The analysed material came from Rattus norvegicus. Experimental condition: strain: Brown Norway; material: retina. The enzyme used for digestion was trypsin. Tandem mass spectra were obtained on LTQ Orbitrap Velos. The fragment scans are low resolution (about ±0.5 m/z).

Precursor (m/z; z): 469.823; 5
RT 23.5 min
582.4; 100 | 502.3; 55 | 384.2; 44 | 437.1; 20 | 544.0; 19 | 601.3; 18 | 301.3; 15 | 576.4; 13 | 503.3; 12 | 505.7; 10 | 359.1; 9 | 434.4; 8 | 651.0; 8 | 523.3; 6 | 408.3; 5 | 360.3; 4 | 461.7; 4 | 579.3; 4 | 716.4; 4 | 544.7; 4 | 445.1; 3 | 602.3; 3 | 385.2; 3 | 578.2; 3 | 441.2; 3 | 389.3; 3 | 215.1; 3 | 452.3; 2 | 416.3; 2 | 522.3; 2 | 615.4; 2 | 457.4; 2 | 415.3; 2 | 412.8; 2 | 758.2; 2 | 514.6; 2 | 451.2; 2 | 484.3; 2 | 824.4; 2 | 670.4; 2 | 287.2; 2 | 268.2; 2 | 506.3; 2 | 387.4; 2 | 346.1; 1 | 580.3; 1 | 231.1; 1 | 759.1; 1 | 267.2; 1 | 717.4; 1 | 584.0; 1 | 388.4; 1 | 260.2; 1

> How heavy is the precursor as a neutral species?
The m/z less the proton mass (1.00728), all multiplied by 5, is 2344.079 Da.

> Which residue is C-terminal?
K, that is, lysine.

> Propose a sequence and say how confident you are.
KMEIVDDDVPSFHAHGYQEK [99%]

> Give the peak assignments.
y11++ 651.0; y14+++ 544.0; y15+++ 582.4; b3+ 389.3; b4+ 502.3; b5+ 601.3; b5++ 301.3; b6+ 716.4; b6++ 359.1; y15-H2O+++ 576.4; y13+++ or b13+++ 505.7; b4+ 13C 503.3; b6+ 13C 717.4

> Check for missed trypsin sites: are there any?
Missed cleavages: 1; C-terminal to K1.

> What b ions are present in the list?
b3, b4, b5 and b6.

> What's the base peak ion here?
The peak at m/z 582.4 is assigned to y15+++, which represents the last 15 residues (DDDVPSFHAHGYQEK), charge 3+.

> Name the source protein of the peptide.
Beta-crystallin B2 (Crybb2, P62697), residues 121 to 140.